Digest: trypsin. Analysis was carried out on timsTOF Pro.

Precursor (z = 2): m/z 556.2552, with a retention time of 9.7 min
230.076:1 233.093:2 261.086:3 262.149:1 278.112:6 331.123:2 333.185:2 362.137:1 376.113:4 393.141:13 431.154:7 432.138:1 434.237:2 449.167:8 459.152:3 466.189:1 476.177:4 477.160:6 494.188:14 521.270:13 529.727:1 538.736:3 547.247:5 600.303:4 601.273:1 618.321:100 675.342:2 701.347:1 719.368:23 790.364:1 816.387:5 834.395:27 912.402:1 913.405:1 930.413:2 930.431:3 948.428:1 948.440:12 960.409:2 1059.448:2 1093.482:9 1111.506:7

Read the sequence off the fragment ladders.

A neutral mass of 1110.496 Da follows from the precursor at m/z 556.2552 with charge 2+.

Start at 19.018 (water plus a proton) and follow the y series from the C-terminus:
y2 262.149: +243.131 = a gap that could be D + K, or R + S
y3 333.185: +71.036 = A
y4 434.237: +101.052 = T
y5 521.270: +87.033 = S
y6 618.321: +97.051 = P
y7 719.368: +101.047 = T
y8 834.395: +115.027 = D
y9 948.440: +114.045 = N
From the final y ion to the full peptide (MH+): 163.06 = Y

b series, N-terminal residue first, counted from a proton (1.007):
b2 278.112: +277.105 = a gap that could be N + Y
b3 393.141: +115.029 = D
b4 494.188: +101.047 = T

Reading, N- to C-terminus: YNDTPSTA{243.131} (unresolved stretches are given as masses).

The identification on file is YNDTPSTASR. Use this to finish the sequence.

SR weighs 243.133, for the gap of 243.131.
Peptide mass: 1110.494 Da (calculated).

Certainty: near certain, 99%
Peak assignments: 230.076 = int. ND | 261.086 = b2-NH3 | 262.149 = y2 | 278.112 = b2 | 331.123 = int. NDT | 333.185 = y3 | 376.113 = b3-NH3 | 393.141 = b3 | 434.237 = y4 | 476.177 = b4-H2O | 477.160 = b4-NH3 | 494.188 = b4 | 521.270 = y5 | 547.247 = p-H2O²⁺ | 618.321 = y6 | 719.368 = y7 | 816.387 = y8-H2O | 834.395 = y8 | 930.431 = y9-H2O | 948.440 = y9 | 1111.506 = p